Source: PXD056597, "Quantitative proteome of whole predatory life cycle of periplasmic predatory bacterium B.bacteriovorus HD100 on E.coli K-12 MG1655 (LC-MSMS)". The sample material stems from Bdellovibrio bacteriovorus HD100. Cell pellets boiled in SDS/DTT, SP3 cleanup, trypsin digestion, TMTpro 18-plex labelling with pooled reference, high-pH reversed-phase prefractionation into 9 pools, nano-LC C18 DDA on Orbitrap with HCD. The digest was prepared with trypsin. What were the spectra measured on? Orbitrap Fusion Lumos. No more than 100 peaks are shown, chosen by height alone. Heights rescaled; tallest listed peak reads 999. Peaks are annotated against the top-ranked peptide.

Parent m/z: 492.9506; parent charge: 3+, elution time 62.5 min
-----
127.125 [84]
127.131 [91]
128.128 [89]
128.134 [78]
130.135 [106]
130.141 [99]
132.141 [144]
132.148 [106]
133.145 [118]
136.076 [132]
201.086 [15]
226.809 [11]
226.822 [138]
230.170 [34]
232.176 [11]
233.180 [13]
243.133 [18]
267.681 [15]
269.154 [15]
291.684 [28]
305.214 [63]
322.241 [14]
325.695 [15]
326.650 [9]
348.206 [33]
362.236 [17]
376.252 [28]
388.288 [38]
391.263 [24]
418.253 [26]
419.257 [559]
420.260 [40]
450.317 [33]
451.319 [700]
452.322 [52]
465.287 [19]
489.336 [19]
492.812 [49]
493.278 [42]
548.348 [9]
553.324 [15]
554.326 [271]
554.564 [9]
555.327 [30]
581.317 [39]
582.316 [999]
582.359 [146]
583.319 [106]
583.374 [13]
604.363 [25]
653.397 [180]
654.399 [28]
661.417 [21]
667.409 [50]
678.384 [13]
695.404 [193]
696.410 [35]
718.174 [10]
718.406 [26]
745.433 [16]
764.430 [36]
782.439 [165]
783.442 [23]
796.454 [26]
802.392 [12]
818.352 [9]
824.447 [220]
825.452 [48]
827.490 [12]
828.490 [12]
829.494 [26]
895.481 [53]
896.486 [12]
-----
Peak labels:
* 451.319 = y1 +K(tmtpro)
* 582.359 = y2 +M
* 291.684 = y2(2+)
* 653.397 = y3 +A
* 782.439 = y4 +E
* 419.257 = b1 +(tmtpro)-N
* 582.316 = b2 +Y
* 695.404 = b3 +I
* 824.447 = b4 +E
* 895.481 = b5 +A
* 764.430 = y4-18
* 678.384 = b3-17
* 391.263 = a1
* 554.326 = a2
* 667.409 = a3
* 796.454 = a4
* 201.086 = EA internal
* 243.133 = IE internal
* 136.076 = Y immonium
* 305.214 = intact tag
* 127.125 = reporter
* 127.131 = reporter
* 128.128 = reporter
* 128.134 = reporter
* 130.135 = reporter
* 130.141 = reporter
* 132.141 = reporter
* 132.148 = reporter
* 133.145 = reporter
* 420.260 = b1+i
* 452.322 = y1+i
* 555.327 = a2+i
* 583.319 = b2+i
* 654.399 = y3+i
* 696.410 = b3+i
* 783.442 = y4+i
* 825.452 = b4+i
* 896.486 = b5+i
Peptide: (tmtpro)-NYIEAMK(tmtpro), 99%
Mods: a TMTpro tag on the N-terminus and a TMTpro tag on K7; Formula: C54[13C]14H111N11[15N]4O18S; Monoisotopic mass: 1475.8303 Da; Precursor mass error: -0.2 ppm; Explained intensity: 86%; Backbone bonds with an ion: 6 of 6; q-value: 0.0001; Protein's organism: Bdellovibrio bacteriovorus; Observed mass: 1475.830 Da